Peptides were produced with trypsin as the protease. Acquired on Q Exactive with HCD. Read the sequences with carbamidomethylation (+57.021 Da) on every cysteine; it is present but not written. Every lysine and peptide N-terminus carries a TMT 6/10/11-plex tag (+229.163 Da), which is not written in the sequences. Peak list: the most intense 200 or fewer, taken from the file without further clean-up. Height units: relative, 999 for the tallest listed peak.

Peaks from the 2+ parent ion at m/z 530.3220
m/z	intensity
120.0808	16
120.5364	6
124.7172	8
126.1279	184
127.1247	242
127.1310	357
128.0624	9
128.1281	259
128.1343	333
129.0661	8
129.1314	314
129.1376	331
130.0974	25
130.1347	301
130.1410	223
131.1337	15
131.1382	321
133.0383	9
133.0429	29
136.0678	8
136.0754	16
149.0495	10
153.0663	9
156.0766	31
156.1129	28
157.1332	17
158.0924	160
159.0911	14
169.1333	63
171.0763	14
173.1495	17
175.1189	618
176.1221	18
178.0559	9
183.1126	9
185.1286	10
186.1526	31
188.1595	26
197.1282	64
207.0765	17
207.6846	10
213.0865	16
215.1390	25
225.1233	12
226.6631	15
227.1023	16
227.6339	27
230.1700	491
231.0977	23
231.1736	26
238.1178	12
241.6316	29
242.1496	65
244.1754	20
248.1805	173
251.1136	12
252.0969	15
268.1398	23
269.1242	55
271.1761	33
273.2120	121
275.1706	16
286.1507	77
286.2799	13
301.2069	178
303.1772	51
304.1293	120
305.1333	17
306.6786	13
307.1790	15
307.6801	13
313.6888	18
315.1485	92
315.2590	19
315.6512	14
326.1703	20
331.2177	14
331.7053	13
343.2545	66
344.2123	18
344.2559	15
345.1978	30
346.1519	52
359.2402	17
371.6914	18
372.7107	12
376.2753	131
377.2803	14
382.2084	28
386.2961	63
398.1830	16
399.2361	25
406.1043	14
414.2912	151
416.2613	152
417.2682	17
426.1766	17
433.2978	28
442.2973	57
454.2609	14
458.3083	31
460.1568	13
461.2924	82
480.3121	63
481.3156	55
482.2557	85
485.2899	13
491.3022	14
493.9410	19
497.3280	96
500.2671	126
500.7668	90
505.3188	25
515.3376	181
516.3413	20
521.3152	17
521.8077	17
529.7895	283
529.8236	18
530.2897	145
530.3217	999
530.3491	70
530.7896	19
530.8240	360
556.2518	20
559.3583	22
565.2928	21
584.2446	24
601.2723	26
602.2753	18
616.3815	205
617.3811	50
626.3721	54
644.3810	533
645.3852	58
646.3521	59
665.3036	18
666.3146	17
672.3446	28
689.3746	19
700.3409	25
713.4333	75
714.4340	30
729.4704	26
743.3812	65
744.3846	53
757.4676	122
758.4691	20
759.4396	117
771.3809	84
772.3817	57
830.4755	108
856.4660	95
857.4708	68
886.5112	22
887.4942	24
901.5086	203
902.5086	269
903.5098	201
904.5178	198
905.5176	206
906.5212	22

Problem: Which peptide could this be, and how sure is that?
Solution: ALTELQR
Estimated confidence: high, 98%
Other contenders: n/a

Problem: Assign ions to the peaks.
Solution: 175.1189 (y1 +R), 303.1772 (y2 +Q), 416.2613 (y3 +L), 646.3521 (y5 +TE), 759.4396 (y6 +L), 301.2069 (b1 +A), 414.2912 (b2 +L), 515.3376 (b3 +T), 644.3810 (b4 +E), 757.4676 (b5 +L), 158.0924 (y1-NH3), 286.1507 (y2-NH3), 399.2361 (y3-NH3), 497.3280 (b3-H2O), 626.3721 (b4-H2O), 273.2120 (a1), 386.2961 (a2), 729.4704 (a5), 521.3152 (parent-H2O 2+), 521.8077 (parent-NH3 2+), 530.3217 (parent 2+), 230.1700 (intact tag), 126.1279 (reporter ion), 127.1247 (reporter ion), 127.1310 (reporter ion), 128.1281 (reporter ion), 128.1343 (reporter ion), 129.1314 (reporter ion), 129.1376 (reporter ion), 130.1347 (reporter ion), 130.1410 (reporter ion), 131.1337 (reporter ion), 131.1382 (reporter ion), 176.1221 (y1 isotope), 231.1736 (intact tag isotope), 417.2682 (y3 isotope), 516.3413 (b3 isotope), 530.8240 (parent 2+ isotope), 645.3852 (b4 isotope), 758.4691 (b5 isotope)

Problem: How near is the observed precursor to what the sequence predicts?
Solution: +0.7 ppm, based on a calculated m/z of 530.3216.

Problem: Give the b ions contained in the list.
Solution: b1, b2, b3, b4 and b5.

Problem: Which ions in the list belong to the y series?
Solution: y1, y2, y3, y5 and y6.

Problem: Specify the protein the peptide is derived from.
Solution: E3 ubiquitin-protein ligase RNF31 (RNF31, Q96EP0), residues 608 to 614.